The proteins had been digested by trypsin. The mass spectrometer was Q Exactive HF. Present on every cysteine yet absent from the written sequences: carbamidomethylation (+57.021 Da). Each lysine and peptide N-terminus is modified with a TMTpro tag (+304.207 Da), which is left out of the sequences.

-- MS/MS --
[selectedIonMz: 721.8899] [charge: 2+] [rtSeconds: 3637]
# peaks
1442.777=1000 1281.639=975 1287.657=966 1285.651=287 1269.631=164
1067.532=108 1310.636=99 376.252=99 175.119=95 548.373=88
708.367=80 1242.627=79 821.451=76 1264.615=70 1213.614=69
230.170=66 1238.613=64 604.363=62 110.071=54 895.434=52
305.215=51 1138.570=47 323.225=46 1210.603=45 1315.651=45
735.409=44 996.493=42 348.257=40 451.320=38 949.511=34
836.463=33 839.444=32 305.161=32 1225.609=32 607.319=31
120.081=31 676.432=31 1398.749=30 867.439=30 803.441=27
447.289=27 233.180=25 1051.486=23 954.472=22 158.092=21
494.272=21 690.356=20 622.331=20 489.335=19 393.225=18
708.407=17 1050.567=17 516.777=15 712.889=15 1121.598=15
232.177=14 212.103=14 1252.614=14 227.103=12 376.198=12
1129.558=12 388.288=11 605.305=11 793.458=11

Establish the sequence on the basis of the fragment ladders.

The neutral mass is 1441.765 Da for the 2+ precursor at m/z 721.8899.

y series | from C-terminus | start H2O + H+ (19.018):
y1 175.119: +156.101 = R
y3 393.225: +218.106 = a gap consistent with A + F
y4 494.272: +101.047 = T
y5 622.331: +128.059 = Q
y6 735.409: +113.078 = L/I
y7 836.463: +101.054 = T
y8 996.493: +160.030 = C(+57.02)
y9 1067.532: +71.039 = A
End of the y ladder to MH+: 375.24 = A with the terminal +304.21

b series read N-terminus first; origin at a proton (1.007):
b1 376.252: +375.245 = A with the terminal +304.21
b2 447.289: +71.037 = A
b3 607.319: +160.030 = C(+57.02)
b4 708.367: +101.048 = T
b5 821.451: +113.084 = L/I
b6 949.511: +128.060 = Q
b7 1050.567: +101.056 = T
b8 1121.598: +71.031 = A
Taking water and the last b ion from MH+ leaves 303.16 = a gap consistent with F + R

Given the precursor mass, the b ion at 1121.598 and the y ion at 175.119 break bonds that are 147.06 apart: F

The spectrum is assigned to AACTIQTAFR, calculated mass 1441.767 Da. Telling L from I takes more than these masses.

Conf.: very high
What each peak is: 1442.777 [precursor] | 1067.532 [y9] | 376.252 [b1] | 175.119 [y1] | 708.367 [b4] | 821.451 [b5] | 305.215 [whole tag] | 735.409 [y6] | 996.493 [y8] | 348.257 [a1] | 949.511 [b6] | 836.463 [y7] | 305.161 [y2-NH3] | 607.319 [b3] | 120.081 [Imm-F] | 803.441 [b5-H2O] | 447.289 [b2] | 158.092 [y1-NH3] | 494.272 [y4] | 690.356 [b4-H2O] | 622.331 [y5] | 393.225 [y3] | 1050.567 [b7] | 712.889 [precursor-H2O++] | 1121.598 [b8] | 376.198 [y3-NH3] | 605.305 [y5-NH3] | 793.458 [a5]